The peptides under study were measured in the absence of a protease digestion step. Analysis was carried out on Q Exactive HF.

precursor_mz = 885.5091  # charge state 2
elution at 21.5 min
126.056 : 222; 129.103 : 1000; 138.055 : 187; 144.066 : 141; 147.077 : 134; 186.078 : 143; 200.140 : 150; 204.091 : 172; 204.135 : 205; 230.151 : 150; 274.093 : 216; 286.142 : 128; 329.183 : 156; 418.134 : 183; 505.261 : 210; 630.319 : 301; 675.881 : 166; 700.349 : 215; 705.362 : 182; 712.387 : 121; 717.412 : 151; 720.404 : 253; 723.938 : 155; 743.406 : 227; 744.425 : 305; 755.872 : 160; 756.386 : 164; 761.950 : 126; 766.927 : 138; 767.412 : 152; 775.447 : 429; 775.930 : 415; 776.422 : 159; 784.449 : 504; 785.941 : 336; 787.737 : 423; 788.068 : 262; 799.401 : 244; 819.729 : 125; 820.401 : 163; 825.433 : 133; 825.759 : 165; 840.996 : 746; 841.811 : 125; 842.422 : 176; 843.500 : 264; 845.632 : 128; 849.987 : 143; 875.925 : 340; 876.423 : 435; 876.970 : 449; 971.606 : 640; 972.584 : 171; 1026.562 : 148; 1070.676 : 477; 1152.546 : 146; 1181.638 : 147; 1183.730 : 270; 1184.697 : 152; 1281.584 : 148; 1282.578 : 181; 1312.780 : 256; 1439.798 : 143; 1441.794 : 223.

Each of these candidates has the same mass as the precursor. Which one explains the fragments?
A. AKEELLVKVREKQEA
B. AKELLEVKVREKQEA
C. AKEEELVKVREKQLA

Option C, AKEEELVKVREKQLA. b and y ions with a match: 6 for A, 5 for B and 15 for C.

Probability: 99%
Annotation: 744.425 is y6 | 843.500 is y7 | 971.606 is y8 | 1070.676 is y9 | 1183.730 is y10 | 1312.780 is y11 | 785.941 is y13^2 | 849.987 is y14^2 | 200.140 is b2 | 329.183 is b3 | 700.349 is b6 | 1439.798 is b12 | 720.404 is b12^2 | 784.449 is b13^2 | 840.996 is b14^2 | 775.447 is b13-H2O^2 | 775.930 is b13-NH3^2